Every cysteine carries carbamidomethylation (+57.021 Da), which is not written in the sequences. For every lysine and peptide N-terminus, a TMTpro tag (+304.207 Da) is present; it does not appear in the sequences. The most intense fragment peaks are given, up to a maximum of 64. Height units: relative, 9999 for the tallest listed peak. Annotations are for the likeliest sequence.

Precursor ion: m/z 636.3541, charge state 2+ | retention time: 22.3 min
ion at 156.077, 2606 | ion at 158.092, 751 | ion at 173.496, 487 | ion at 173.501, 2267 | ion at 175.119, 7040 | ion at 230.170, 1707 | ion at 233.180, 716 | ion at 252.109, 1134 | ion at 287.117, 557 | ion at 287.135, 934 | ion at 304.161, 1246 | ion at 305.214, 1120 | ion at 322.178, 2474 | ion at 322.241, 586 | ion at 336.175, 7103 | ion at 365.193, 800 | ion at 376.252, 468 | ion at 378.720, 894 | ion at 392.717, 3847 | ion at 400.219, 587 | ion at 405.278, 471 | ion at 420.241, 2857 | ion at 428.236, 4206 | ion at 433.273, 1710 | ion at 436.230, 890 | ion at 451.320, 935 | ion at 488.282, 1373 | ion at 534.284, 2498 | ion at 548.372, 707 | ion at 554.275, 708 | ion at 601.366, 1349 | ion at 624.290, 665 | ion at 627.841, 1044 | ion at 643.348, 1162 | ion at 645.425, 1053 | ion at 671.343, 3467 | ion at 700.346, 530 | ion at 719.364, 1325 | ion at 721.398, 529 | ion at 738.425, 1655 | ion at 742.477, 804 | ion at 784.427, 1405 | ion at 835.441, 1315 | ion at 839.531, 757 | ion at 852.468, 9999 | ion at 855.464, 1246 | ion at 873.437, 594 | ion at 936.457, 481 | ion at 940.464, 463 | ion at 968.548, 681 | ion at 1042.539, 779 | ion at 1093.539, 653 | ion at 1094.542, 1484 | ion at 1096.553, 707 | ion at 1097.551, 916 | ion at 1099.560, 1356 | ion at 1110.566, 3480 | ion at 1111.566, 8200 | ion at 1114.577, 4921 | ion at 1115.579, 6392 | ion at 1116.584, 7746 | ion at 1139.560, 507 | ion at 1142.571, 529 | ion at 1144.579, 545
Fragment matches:
y1 +R	175.119
y2 +E	304.161
y4 +AI	488.282
y5 +L	601.366
y6 +H	738.425
y7 +N	852.468
b1 +D	420.241
b2 +N	534.284
b3 +H	671.343
b4 +L	784.427
b4^2	392.717
b5 +A	855.464
b5^2	428.236
b6 +I	968.548
y1-NH3	158.092
y2-NH3	287.135
y3-NH3	400.219
y6-NH3	721.398
y7-NH3	835.441
a3	643.348
precursor-NH3^2	627.841
internal-NH	252.109
internal-NHL	365.193
internal-NHLA	436.230
tag ion	305.214
Candidate sequences:
- DNHLAIER [high, 99%]
Calculated monoisotopic mass: 1270.6954 Da | Precursor mass error: -1.4 ppm | Share of listed intensity explained: 43% | Backbone bonds with an ion: 7 of 7 | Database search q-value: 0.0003 | Source protein: Band 4.1-like protein 1 (Epb41l1, Q9WTP0) | Position in protein: 596-603 | Species: Rattus norvegicus

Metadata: Sampled organism(s): Rattus norvegicus. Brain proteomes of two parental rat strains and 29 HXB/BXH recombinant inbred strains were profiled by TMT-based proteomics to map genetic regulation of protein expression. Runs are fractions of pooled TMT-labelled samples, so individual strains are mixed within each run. Sample details: material: whole brain. Protein cleavage by trypsin. Acquisition: HCD on Orbitrap Fusion.